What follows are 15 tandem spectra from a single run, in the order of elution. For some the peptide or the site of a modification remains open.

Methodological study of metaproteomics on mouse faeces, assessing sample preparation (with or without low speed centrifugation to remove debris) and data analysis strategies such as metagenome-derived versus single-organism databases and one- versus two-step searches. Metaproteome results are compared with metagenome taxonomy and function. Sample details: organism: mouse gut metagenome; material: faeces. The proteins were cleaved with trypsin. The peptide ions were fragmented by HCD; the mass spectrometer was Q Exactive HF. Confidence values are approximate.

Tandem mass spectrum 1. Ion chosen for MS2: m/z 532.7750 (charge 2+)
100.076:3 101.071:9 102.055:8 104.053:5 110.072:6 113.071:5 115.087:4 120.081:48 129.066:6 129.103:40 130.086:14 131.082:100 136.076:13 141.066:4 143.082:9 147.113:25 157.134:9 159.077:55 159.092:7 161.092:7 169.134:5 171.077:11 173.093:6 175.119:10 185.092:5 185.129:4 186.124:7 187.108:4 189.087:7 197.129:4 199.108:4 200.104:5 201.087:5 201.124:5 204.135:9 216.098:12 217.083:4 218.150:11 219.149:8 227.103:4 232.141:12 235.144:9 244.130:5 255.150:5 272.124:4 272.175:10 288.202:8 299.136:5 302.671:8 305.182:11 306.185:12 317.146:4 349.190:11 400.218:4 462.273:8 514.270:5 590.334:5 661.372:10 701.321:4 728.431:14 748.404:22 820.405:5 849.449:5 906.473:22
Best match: SAGTSAQLMAK
Conf.: 0.75
Also possible: something else, 0.25
Precursor neutral mass: 1063.535 Da
Ion assignments: Imm-Q at 101.071, Imm-M at 104.053, internal-AG at 129.066, y1-H2O at 129.103, y1-NH3 at 130.086, a2 at 131.082, b2-H2O at 141.066, y1 at 147.113, b2 at 159.077, internal-TS-CO at 161.092, internal-TS-H2O at 171.077, internal-TS at 189.087, internal-AQ at 200.104, y2-NH3 at 201.124, b3 at 216.098, y2 at 218.150, b4-H2O at 299.136, b4 at 317.146, y3 at 349.190, internal-SAQL at 400.218, y4 at 462.273, y5 at 590.334, y6 at 661.372, y7 at 748.404, y8 at 849.449, y9 at 906.473

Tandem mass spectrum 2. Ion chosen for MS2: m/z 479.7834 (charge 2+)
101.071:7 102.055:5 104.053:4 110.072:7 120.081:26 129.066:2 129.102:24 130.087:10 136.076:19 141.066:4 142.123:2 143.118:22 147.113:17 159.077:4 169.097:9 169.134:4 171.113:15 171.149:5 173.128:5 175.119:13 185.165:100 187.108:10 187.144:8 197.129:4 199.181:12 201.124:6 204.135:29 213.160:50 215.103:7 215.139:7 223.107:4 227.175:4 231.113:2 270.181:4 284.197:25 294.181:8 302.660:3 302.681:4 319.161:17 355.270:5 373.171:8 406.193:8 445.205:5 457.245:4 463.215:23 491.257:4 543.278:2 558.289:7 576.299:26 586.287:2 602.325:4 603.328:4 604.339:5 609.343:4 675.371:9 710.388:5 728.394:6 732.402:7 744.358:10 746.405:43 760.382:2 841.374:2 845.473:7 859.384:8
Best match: IVAVLGSN[Deamidated]GK
Conf.: 0.99
Explained intensity: 65%; Cleavages seen: 9 of 9; Precursor neutral mass: 957.552 Da; Order taken from the database: none
Ion assignments: y1-H2O at 129.102, y1-NH3 at 130.087, internal-VA-CO at 143.118, y1 at 147.113, internal-VA at 171.113, a2 at 185.165, y2-NH3 at 187.108, y2 at 204.135, b2 at 213.160, y5-H2O++ at 223.107, internal-VAV at 270.181, b3 at 284.197, y3 at 319.161, internal-LGSN[Deamidated] at 373.171, y4 at 406.193, y5-H2O at 445.205, y5 at 463.215, y6-H2O at 558.289, y6 at 576.299, y7 at 675.371, y8-H2O at 728.394, y8 at 746.405, y9 at 845.473

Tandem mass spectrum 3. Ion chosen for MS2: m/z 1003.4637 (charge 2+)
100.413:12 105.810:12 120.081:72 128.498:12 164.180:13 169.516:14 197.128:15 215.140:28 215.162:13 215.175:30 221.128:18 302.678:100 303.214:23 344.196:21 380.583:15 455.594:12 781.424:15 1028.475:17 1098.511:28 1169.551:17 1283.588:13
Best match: ITFTSGDNAASEEYTDRK as its M+1 isotope
Conf.: 0.90
Explained intensity: 43%; Cleavages seen: 5 of 17; Precursor neutral mass: 2004.913 Da (M+1 peak); Order taken from the database: I1-T2, F3-D7, A10-D16, R17-K18
Ion assignments: Imm-F at 120.081, b2-H2O at 197.128, b2 at 215.140, y2 at 303.214, b3-H2O at 344.196, y9 at 1098.511, y10 at 1169.551, y11 at 1283.588

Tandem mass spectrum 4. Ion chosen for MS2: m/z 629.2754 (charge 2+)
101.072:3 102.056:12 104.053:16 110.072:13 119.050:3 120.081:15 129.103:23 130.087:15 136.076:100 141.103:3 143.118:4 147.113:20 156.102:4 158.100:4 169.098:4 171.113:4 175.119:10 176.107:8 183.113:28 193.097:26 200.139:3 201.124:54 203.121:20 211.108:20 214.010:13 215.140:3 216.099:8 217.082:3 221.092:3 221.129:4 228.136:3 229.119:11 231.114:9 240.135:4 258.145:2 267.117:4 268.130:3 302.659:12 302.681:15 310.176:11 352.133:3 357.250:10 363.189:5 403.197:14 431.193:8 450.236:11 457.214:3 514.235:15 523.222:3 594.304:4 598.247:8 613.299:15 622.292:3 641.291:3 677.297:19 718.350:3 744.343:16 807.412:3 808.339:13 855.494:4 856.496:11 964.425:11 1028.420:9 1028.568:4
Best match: EVGYMYGM[Oxidation]YK as its M+1 isotope
Conf.: 0.99
Explained intensity: 61%; Cleavages seen: 7 of 9; Precursor neutral mass: 1256.536 Da (M+1 peak); Order taken from the database: E1-V2, G3-Y4
Ion assignments: a1 at 102.056, Imm-M at 104.053, y1-H2O at 129.103, y1-NH3 at 130.087, Imm-Y at 136.076, y1 at 147.113, internal-GY-CO at 193.097, a2 at 201.124, b2-H2O at 211.108, internal-GY at 221.092, b2 at 229.119, a3 at 258.145, b3-H2O at 268.130, y2 at 310.176, internal-GYM at 352.133, b4-H2O at 431.193, y4-CH4SO at 450.236, y3 at 457.214, y4 at 514.235, y5-CH4SO at 613.299, y5 at 677.297, y6-CH4SO at 744.343, y6 at 808.339, y8-CH4SO at 964.425, y8 at 1028.420

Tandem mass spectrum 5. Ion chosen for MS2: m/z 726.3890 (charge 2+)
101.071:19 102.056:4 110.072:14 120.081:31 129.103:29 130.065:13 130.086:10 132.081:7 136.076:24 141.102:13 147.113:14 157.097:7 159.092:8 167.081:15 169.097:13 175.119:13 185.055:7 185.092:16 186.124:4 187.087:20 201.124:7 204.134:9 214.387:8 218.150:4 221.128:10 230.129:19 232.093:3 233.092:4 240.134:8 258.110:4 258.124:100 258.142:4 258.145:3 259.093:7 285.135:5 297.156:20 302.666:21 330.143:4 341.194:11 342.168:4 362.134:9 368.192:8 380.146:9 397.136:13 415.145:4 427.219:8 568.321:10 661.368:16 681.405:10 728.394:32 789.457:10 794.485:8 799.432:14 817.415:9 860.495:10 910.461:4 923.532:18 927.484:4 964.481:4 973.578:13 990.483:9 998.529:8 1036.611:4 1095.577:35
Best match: DDPSIEIINIHGK as its M+1 isotope
Conf.: 0.99
Explained intensity: 20%; Cleavages seen: 8 of 12; Precursor neutral mass: 1450.763 Da (M+1 peak); Order taken from the database: D1-S4, N9-I10
Ion assignments: Imm-E at 102.056, Imm-H at 110.072, y1-H2O at 129.103, y1-NH3 at 130.086, y1 at 147.113, y2-H2O at 186.124, y2 at 204.134, y3 at 341.194, b4-H2O at 397.136, b4 at 415.145, y5 at 568.321, y6 at 681.405, y7 at 794.485, y8 at 923.532, y9 at 1036.611

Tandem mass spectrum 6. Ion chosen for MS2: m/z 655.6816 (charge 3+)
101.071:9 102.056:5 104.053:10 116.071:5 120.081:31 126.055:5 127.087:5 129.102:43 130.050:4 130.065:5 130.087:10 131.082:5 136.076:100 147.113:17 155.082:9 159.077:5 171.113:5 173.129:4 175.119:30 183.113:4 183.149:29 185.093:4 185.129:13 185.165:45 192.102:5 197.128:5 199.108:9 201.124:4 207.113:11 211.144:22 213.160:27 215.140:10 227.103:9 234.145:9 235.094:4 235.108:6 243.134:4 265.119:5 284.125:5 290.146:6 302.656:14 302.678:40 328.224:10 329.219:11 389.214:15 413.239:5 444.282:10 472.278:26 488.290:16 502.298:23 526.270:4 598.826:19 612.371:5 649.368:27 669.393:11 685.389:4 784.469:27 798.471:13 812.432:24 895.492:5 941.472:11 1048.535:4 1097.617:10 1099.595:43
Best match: KVTPSVGPEQEYFIVDR as its M+1 isotope
Conf.: 0.99
Explained intensity: 37%; Cleavages seen: 11 of 16; Precursor neutral mass: 1964.023 Da (M+1 peak); Order taken from the database: K1-T3, P4-V6, P8-E9
Ion assignments: Imm-Q at 101.071, Imm-E at 102.056, Imm-F at 120.081, Imm-Y at 136.076, y1 at 175.119, b2-NH3 at 211.144, internal-GPE at 284.125, y2 at 290.146, b3 at 329.219, y3 at 389.214, y4 at 502.298, b6 at 612.371, y5 at 649.368, b7 at 669.393, y6 at 812.432, b9 at 895.492, y7 at 941.472

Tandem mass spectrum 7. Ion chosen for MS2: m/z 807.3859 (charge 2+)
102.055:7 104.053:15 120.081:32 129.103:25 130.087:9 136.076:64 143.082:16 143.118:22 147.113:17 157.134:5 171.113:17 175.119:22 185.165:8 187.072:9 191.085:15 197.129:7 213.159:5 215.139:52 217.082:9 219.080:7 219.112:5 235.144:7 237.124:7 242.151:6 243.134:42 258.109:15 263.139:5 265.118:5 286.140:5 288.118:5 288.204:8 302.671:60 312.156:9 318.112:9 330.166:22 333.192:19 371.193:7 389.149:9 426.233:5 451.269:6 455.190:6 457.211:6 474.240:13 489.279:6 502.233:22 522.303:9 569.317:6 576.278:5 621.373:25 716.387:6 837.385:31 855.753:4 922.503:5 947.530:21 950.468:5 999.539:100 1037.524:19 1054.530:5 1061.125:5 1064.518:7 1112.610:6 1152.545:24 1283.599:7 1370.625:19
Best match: LESMDDDSVVAYIR as its M+1 isotope
Conf.: 0.99
Explained intensity: 36%; Cleavages seen: 10 of 13; Precursor neutral mass: 1612.757 Da (M+1 peak); Order taken from the database: L1-E2, D7-V9
Ion assignments: Imm-E at 102.055, Imm-M at 104.053, Imm-Y at 136.076, y1 at 175.119, a2 at 215.139, b2 at 243.134, y2 at 288.204, b3-H2O at 312.156, b3 at 330.166, y3 at 451.269, y4 at 522.303, y5 at 621.373, y8 at 922.503, y9 at 1037.524, y10 at 1152.545, y11 at 1283.599, y12 at 1370.625

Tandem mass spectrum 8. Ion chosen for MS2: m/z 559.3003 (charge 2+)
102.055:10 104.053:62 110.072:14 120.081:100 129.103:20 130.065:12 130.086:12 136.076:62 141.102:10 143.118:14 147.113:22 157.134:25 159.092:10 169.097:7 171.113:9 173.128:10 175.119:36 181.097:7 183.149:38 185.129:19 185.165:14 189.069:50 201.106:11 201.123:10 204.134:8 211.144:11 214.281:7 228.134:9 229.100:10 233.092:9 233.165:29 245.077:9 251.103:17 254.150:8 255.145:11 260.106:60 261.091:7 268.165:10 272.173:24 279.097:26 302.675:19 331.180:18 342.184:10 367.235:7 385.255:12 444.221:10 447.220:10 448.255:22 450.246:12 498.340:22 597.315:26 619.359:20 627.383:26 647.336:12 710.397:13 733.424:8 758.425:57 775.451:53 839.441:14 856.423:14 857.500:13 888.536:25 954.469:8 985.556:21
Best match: MGAVMELIPR as its M+1 isotope
Conf.: 0.99
Explained intensity: 32%; Cleavages seen: 9 of 9; Precursor neutral mass: 1116.586 Da (M+1 peak); Order taken from the database: none
Ion assignments: Imm-E at 102.055, Imm-M at 104.053, y1 at 175.119, b2 at 189.069, internal-GAV at 228.134, y2-NH3 at 255.145, b3 at 260.106, y2 at 272.173, y3 at 385.255, y4 at 498.340, y5 at 627.383, y6 at 758.425, y7 at 857.500, y9 at 985.556

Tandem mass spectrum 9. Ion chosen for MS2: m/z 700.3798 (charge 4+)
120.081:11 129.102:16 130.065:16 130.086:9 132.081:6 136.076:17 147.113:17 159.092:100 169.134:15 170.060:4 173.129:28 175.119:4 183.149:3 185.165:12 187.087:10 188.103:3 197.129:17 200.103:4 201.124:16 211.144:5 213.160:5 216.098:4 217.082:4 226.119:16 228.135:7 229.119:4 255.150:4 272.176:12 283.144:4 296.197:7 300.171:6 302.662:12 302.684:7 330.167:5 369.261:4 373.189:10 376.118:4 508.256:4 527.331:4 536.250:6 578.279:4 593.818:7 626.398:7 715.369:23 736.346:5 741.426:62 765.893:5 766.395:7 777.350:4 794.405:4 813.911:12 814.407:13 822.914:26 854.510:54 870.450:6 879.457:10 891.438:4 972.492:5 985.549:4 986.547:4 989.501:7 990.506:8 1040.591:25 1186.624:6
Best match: RLVTGVDIWLNTPTRPLEASGTSGEK as its M+1 isotope
Conf.: 0.90
Explained intensity: 69%; Cleavages seen: 12 of 25; Precursor neutral mass: 2797.490 Da (M+1 peak); Order taken from the database: R1-V3, T4-G5, P13-E18, A19-S20, G21-E25
Ion assignments: y1-H2O at 129.102, y1-NH3 at 130.086, y1 at 147.113, Imm-W at 159.092, internal-VT-CO at 173.129, internal-PL-CO at 183.149, internal-LV-CO at 185.165, internal-NT-CO at 188.103, internal-VT at 201.124, internal-PL at 211.144, internal-LV at 213.160, internal-NT at 216.098, internal-LN at 228.135, internal-DI at 229.119, internal-IW-CO at 272.176, internal-IW at 300.171, b3 at 369.261, b5 at 527.331, y6 at 578.279, b6 at 626.398, y14++ at 715.369, y8 at 736.346, b7 at 741.426, y15++ at 765.893, y15++ isotope at 766.395, y16-H2O++ at 813.911, y16-NH3++ at 814.407, y16++ at 822.914, b8 at 854.510, y17-H2O++ at 870.450, y17++ at 879.457, y18++ at 972.492, b9 at 1040.591

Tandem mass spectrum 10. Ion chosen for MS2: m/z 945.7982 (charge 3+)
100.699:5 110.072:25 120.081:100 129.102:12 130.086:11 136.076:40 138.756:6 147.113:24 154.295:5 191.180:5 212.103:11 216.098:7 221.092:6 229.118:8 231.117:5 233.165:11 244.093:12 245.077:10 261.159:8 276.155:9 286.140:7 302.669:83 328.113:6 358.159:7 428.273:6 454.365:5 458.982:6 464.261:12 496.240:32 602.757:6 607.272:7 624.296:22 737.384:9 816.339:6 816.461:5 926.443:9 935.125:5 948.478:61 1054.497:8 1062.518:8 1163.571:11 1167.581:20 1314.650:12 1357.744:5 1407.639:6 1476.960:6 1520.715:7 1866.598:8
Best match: VIHNPSYDQLFIDETNPNLQGYEK as its M+1 isotope
Conf.: 0.99
Explained intensity: 75%; Cleavages seen: 14 of 23; Precursor neutral mass: 2834.373 Da (M+1 peak); Order taken from the database: V1-N4, P5-D8, D13-E14, P17-N18, G21-Y22
Ion assignments: Imm-H at 110.072, Imm-F at 120.081, y1-H2O at 129.102, y1-NH3 at 130.086, Imm-Y at 136.076, y1 at 147.113, internal-NP at 212.103, internal-TN at 216.098, internal-GY at 221.092, internal-ID at 229.118, internal-LF-CO at 233.165, internal-DQ at 244.093, internal-DE at 245.077, internal-LF at 261.159, y2 at 276.155, internal-IDE at 358.159, b4 at 464.261, y4 at 496.240, y5-NH3 at 607.272, y5 at 624.296, y6 at 737.384, b8 at 926.443, y8 at 948.478, b9 at 1054.497, y9 at 1062.518, y10 at 1163.571, b10 at 1167.581, b11 at 1314.650, y12 at 1407.639, y13 at 1520.715

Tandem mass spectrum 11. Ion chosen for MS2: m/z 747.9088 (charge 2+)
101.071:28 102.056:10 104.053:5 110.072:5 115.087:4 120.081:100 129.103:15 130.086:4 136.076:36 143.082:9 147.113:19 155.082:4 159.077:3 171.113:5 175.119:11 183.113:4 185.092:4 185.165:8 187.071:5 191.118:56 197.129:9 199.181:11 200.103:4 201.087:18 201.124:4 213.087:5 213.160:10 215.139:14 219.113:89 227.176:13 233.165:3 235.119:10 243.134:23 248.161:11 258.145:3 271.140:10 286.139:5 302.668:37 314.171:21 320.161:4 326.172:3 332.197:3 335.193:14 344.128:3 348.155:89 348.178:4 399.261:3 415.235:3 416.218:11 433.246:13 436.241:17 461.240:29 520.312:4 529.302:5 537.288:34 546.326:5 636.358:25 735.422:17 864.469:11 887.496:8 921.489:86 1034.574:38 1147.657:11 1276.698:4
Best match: FAELLGEVVTTSTK
Conf.: 0.75
Also possible: something else, 0.25
Precursor neutral mass: 1493.803 Da
Ion assignments: Imm-E at 102.056, Imm-F at 120.081, y1-H2O at 129.103, y1-NH3 at 130.086, y1 at 147.113, internal-GE-CO at 159.077, internal-LG at 171.113, internal-VT-H2O at 183.113, internal-GE at 187.071, a2 at 191.118, internal-LL-CO at 199.181, internal-AE at 201.087, internal-VT at 201.124, internal-EL-CO at 215.139, b2 at 219.113, internal-LL at 227.176, internal-EL at 243.134, y2 at 248.161, internal-GEV at 286.139, internal-AEL at 314.171, a3 at 320.161, y3 at 335.193, b3 at 348.155, a4 at 433.246, y4 at 436.241, b4 at 461.240, y5 at 537.288, y6 at 636.358, y7 at 735.422, y8 at 864.469, y9 at 921.489, y10 at 1034.574, y11 at 1147.657, y12 at 1276.698

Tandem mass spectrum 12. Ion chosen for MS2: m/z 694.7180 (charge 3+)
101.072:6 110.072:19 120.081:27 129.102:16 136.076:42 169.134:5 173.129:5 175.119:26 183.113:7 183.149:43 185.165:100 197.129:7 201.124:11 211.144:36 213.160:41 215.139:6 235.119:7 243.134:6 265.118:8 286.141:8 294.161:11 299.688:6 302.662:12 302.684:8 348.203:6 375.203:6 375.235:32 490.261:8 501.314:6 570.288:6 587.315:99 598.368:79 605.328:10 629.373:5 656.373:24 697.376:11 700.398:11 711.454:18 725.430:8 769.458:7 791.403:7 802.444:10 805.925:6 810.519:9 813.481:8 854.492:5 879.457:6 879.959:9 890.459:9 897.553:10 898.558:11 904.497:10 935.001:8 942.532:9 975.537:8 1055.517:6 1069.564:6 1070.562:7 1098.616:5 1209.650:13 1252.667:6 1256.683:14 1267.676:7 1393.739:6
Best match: IVYTPIHGTGVELIPDSLR as its M+2 isotope
Conf.: 0.90
Explained intensity: 61%; Cleavages seen: 12 of 18; Precursor neutral mass: 2081.132 Da (M+2 peak); Order taken from the database: I1-V2, Y3-T4, P5-I6, G8-T9, G10-V11, S17-L18
Ion assignments: Imm-H at 110.072, Imm-Y at 136.076, internal-SL-CO at 173.129, y1 at 175.119, internal-SL-H2O at 183.113, internal-PI-CO at 183.149, a2 at 185.165, internal-SL at 201.124, internal-PI at 211.144, b2 at 213.160, internal-EL-CO at 215.139, internal-EL at 243.134, internal-YT at 265.118, internal-GVE at 286.141, y5++ at 294.161, internal-PIH at 348.203, y3 at 375.235, y4 at 490.261, y5-NH3 at 570.288, y5 at 587.315, y13++ at 697.376, y6 at 700.398, y15++ at 802.444, y7 at 813.481, y8 at 942.532, y10 at 1098.616, y12 at 1256.683, b12 at 1267.676, y13 at 1393.739

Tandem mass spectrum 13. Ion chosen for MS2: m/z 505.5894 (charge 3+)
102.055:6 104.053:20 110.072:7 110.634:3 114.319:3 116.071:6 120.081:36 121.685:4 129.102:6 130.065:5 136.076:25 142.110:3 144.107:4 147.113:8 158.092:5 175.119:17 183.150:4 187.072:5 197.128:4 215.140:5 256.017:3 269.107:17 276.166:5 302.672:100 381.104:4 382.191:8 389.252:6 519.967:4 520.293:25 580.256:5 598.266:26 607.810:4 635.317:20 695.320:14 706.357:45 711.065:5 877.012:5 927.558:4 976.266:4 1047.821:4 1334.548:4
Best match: MHITDPIADMLTR as its M+1 isotope
Conf.: 0.99
Explained intensity: 48%; Cleavages seen: 10 of 12; Precursor neutral mass: 1513.746 Da (M+1 peak); Order taken from the database: M1-H2, T4-D5
Ion assignments: Imm-M at 104.053, Imm-H at 110.072, y1-NH3 at 158.092, y1 at 175.119, internal-AD at 187.072, internal-IT-H2O at 197.128, internal-IT at 215.140, b2 at 269.107, y2 at 276.166, b3 at 382.191, y3 at 389.252, y4 at 520.293, b5-H2O at 580.256, b5 at 598.266, y5 at 635.317, b6 at 695.320, y6 at 706.357

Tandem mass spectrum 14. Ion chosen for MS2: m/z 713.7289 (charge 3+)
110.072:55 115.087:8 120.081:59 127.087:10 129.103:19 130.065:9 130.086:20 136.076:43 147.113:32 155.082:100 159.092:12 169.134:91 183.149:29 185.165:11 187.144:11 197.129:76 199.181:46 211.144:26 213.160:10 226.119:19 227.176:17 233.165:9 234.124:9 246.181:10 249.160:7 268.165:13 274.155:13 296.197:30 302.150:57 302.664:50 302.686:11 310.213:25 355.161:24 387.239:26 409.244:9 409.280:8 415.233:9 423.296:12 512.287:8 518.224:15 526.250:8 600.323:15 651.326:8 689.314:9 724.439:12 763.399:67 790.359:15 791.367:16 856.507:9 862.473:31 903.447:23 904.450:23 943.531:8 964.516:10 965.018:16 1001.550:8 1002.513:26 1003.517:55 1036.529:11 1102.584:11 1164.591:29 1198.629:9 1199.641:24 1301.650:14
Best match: LPGFPIVLHGSSSVPQEFVK as its M+1 isotope
Conf.: 0.99
Explained intensity: 45%; Cleavages seen: 10 of 19; Precursor neutral mass: 2138.165 Da (M+1 peak); Order taken from the database: L1-P2, I6-V7, G10-E17
Ion assignments: Imm-H at 110.072, Imm-F at 120.081, y1-H2O at 129.103, y1-NH3 at 130.086, y1 at 147.113, a2 at 183.149, y3++ at 197.129, b2 at 211.144, y2 at 246.181, b3 at 268.165, internal-PGF at 302.150, internal-PIV at 310.213, internal-PQE at 355.161, a4 at 387.239, b4 at 415.233, internal-PIVL at 423.296, b5 at 512.287, y12++ at 651.326, b7 at 724.439, y16++ at 862.473, y18++ at 964.516, y18++ isotope at 965.018, y9-NH3 at 1003.517, y11 at 1164.591, y12 at 1301.650

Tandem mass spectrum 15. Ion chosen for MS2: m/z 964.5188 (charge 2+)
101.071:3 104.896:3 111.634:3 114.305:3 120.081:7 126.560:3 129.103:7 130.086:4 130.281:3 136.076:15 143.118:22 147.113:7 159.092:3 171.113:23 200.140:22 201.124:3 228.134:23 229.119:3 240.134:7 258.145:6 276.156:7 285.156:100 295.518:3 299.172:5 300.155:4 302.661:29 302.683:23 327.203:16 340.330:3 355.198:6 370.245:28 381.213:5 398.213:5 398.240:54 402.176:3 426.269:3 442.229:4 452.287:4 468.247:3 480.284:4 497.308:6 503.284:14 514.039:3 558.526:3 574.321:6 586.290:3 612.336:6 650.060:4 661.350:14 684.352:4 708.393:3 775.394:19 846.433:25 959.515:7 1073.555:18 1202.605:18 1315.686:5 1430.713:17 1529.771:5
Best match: AVNLVDLENLANSANLEK as its M+1 isotope
Conf.: 0.99
Explained intensity: 77%; Cleavages seen: 15 of 17; Precursor neutral mass: 1927.023 Da (M+1 peak); Order taken from the database: A1-V2, N15-L16
Ion assignments: y1-H2O at 129.103, y1-NH3 at 130.086, a2 at 143.118, y1 at 147.113, b2 at 171.113, internal-NL-CO at 200.140, internal-DL-CO at 201.124, internal-NL at 228.134, internal-DL at 229.119, y2-H2O at 258.145, y2 at 276.156, b3 at 285.156, internal-NLA at 299.172, internal-VNL at 327.203, a4 at 370.245, b4-NH3 at 381.213, b4 at 398.240, internal-VNLV at 426.269, internal-NLVD at 442.229, b5-NH3 at 480.284, b5 at 497.308, y4 at 503.284, y5 at 574.321, b6 at 612.336, y6 at 661.350, b7-NH3 at 708.393, y7 at 775.394, y8 at 846.433, y9 at 959.515, y10 at 1073.555, y11 at 1202.605, y12 at 1315.686, y13 at 1430.713, y14 at 1529.771